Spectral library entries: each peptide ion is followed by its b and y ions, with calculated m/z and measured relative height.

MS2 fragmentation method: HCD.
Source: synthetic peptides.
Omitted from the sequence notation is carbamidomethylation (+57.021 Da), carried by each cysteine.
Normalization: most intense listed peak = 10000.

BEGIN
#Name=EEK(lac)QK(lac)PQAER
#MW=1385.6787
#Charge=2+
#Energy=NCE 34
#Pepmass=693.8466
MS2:
175.119=1049 y1
259.092=141 b2
300.659=148 y5^2
304.162=511 y2
375.199=797 y3
400.717=126 y6^2
459.209=762 b3
464.746=86 y7^2
503.257=325 y4
564.804=211 y8^2
587.267=150 b4
600.310=10000 y5
629.325=178 y9^2
787.383=128 b5
800.426=3335 y6
928.485=2654 y7
1128.601=918 y8
END

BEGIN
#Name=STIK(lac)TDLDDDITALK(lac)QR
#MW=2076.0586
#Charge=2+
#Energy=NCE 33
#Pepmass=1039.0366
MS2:
175.119=5879 y1
189.087=1711 b2
302.171=3320 b3
303.178=4529 y2
502.287=3013 b4
503.294=7837 y3
616.378=3218 y4
645.309=938 b11^2
687.415=4155 y5
788.462=6743 y6
901.547=3723 y7
1016.573=5269 y8
1131.600=5967 y9
1246.627=10000 y10
1359.711=4993 y11
1474.738=7896 y12
1575.786=9805 y13
1775.902=2189 y14
END

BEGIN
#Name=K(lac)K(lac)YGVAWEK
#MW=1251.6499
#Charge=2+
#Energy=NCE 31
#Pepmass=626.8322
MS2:
147.113=6138 y1
276.155=2659 y2
401.239=4487 b2
462.235=2832 y3
489.258=140 b7^2
533.272=2306 y4
553.779=48 b8^2
564.303=1749 b3
621.324=382 b4
632.340=1083 y5
689.362=3420 y6
720.393=1283 b5
791.430=1647 b6
852.425=10000 y7
977.509=305 b7
1052.541=2002 y8
1106.552=312 b8
END

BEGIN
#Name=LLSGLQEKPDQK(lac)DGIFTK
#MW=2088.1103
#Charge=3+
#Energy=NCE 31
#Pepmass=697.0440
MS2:
147.113=3088 y1
227.175=4426 b2
248.160=2152 y2
314.207=1017 b3
371.229=734 b4
395.229=2712 y3
440.742=103 y7^2
508.313=97 y4
562.285=90 y9^2
565.334=2554 y5
612.372=432 b6
674.859=1473 y11^2
680.361=884 y6
705.385=48 b12^2
739.380=548 y12^2
803.410=537 y13^2
859.952=370 y14^2
880.477=674 y7
888.462=1545 y15^2
921.486=74 b16^2
931.978=10000 y16^2
988.520=1020 y17^2
1008.536=522 y8
1220.616=4255 y10
1348.711=131 y11
END

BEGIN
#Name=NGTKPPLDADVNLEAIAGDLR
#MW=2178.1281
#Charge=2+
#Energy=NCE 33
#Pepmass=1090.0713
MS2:
175.119=3525 y1
288.203=6553 y2
531.289=959 y5
715.410=740 y7
841.441=922 y16^2
889.968=10000 y17^2
957.536=947 y9
1170.648=1749 y11
1285.675=1898 y12
1356.712=3298 y13
1471.739=2101 y14
1681.875=2487 y16
1778.928=4626 y17
END

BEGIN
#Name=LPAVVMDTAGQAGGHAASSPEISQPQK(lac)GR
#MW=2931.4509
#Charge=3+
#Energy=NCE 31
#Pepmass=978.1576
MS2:
175.119=7710 y1
211.144=7817 b2
232.140=2981 y2
282.181=10000 b3
381.250=4875 b4
480.318=2656 b5
560.315=1382 y4
606.323=954 y10^2
611.359=128 b6
657.368=6982 y5
726.385=1973 b7
738.867=222 b16^2
774.385=1903 b17^2
785.426=2703 y6
832.921=1307 y15^2
861.417=8091 b19^2
861.432=8091 y16^2
872.458=1909 y7
889.943=235 y17^2
898.470=282 b9
925.461=1484 y18^2
985.543=2430 y8
1018.001=193 y20^2
1053.520=4907 y21^2
1104.044=3276 y22^2
1154.587=176 b12
1161.557=3958 y23^2
1211.638=4966 y10
1227.077=7148 y24^2
1268.630=1320 b14
1276.612=5127 y25^2
1298.670=826 y11
1326.146=2617 y26^2
1361.664=2025 y27^2
1385.702=4282 y12
1456.739=2588 y13
1527.776=2307 y14
1778.878=627 y17
1849.915=491 y18
1977.974=148 y19
END

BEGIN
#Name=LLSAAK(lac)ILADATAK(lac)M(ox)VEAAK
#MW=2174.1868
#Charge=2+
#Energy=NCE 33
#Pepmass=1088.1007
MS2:
147.113=8145 y1
218.150=3606 y2
227.175=10000 b2
289.187=2771 y3
314.207=5229 b3
385.245=6299 b4
418.230=4070 y4
456.282=6392 b5
517.298=2515 y5
656.398=7388 b6
769.482=2388 b7
864.450=2075 y7
1107.571=2239 y10
1222.598=2194 y11
1293.635=4136 y12
1719.920=4365 y15
END

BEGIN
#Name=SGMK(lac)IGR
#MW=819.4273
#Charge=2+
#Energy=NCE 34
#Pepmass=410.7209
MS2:
145.061=1060 b2
175.119=2642 y1
232.140=3660 y2
273.174=612 y4^2
276.101=219 b3
338.694=540 y5^2
345.224=7295 y3
367.205=90 y6^2
476.217=162 b4
545.341=10000 y4
589.301=27 b5
676.381=3252 y5
733.403=2119 y6
END

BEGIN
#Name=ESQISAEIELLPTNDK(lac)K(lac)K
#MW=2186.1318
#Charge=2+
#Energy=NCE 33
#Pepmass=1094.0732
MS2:
147.113=473 y1
345.140=980 b3
347.229=541 y2
458.225=299 b4
545.257=287 b5
547.345=1160 y3
662.372=410 y4
745.336=547 b7
776.415=704 y5
974.515=10000 y7
987.463=447 b9
1087.599=2476 y8
1200.683=1458 y9
1329.726=1426 y10
1442.810=763 y11
1571.853=603 y12
1642.890=377 y13
1729.922=1193 y14
END

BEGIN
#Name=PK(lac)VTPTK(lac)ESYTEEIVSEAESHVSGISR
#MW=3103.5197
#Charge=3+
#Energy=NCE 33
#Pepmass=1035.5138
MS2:
175.119=9570 y1
298.176=10000 b2
375.235=4158 y3
397.245=5049 b3
432.257=2067 y4
498.292=3147 b4
519.289=3240 y5
696.393=2162 b6
817.893=2393 b13^2
842.448=2893 y8
967.486=4553 b16^2
1042.528=3245 y10
1067.526=2372 b18^2
1258.602=9102 y12
1304.125=2734 y23^2
1357.671=6685 y13
1599.797=2822 y15
END

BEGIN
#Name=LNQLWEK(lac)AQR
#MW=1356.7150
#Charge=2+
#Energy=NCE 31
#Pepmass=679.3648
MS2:
175.119=8140 y1
228.134=5791 b2
303.178=1846 y2
352.190=163 y5^2
356.193=4817 b3
374.215=1819 y3
469.277=1388 b4
565.801=551 y8^2
574.331=3816 y4
655.356=1016 b5
703.373=4805 y5
784.399=594 b6
889.453=10000 y6
1002.537=3953 y7
1055.552=210 b8
1130.595=1814 y8
1183.611=626 b9
1244.638=355 y9
END